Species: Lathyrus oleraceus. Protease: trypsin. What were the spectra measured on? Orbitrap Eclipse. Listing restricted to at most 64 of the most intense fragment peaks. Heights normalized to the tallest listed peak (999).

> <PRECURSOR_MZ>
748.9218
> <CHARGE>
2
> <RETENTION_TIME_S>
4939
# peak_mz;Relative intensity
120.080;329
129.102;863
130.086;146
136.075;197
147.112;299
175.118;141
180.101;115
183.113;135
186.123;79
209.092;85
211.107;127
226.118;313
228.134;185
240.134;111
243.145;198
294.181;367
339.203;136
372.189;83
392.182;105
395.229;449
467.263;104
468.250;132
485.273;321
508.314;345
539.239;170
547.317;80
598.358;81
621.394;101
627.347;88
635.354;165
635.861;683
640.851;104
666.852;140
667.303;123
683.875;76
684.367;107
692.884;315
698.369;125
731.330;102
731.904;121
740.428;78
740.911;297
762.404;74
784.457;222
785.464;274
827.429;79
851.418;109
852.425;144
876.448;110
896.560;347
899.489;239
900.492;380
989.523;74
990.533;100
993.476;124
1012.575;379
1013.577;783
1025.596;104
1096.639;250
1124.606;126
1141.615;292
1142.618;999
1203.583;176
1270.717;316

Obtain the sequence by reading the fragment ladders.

Precursor (2+) at m/z 748.9218: neutral mass 1495.829 Da.

y ladder (C-terminus first), start = water + proton (19.018):
y1 147.112: +128.094 = K
y2 294.181: +147.069 = F
y3 395.229: +101.048 = T
y4 508.314: +113.085 = L/I
y5 621.394: +113.080 = L/I
y6 784.457: +163.063 = Y
y7 899.489: +115.032 = D
y8 1012.575: +113.086 = L/I
y9 1141.615: +129.040 = E
Last y ion to whole peptide (MH+): 355.22 = residues not identified by this step

b series, N-terminal residue first, counted from a proton (1.007):
b2 228.134: +227.127 = a gap that fits A + R, or L/I + N, or Q + V (order open)
b4 485.273: +257.139 = a gap that fits E + K, or R + T (order open)
b5 598.358: +113.085 = L/I
b7 876.448: +278.090 = a gap that fits D + Y, or F + M, or M + M(+15.99) (order open)
b8 989.523: +113.075 = L/I

From b 228.134, y 1141.615 and the neutral mass: 128.09 = K

Reading, N- to C-terminus: <gap 227.127>KELDYLLTFK (unresolved stretches are given as masses). Leu and Ile weigh the same, so both are written L.

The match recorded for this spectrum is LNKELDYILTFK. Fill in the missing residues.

- LN: calculated 227.127, observed 227.127
The whole peptide comes to 1495.829 Da, against 1495.829 measured.

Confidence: near certain
What each peak is:
ion	m/z
y1	147.11
y2	294.18
y3	395.23
y4	508.31
y5	621.39
y6	784.46
y7	899.49
y8	1012.58
y9	1141.62
y10++	635.35
b2	228.13
b4	485.27
b5	598.36
b7	876.45
b8	989.52
y1-H2O	129.10
y1-NH3	130.09
y11-NH3++	683.88
b2-NH3	211.11
b3-NH3	339.20
b4-H2O	467.26
b4-NH3	468.25
int(NKE)	372.19
int(LDY)	392.18
immonium F	120.08
immonium Y	136.08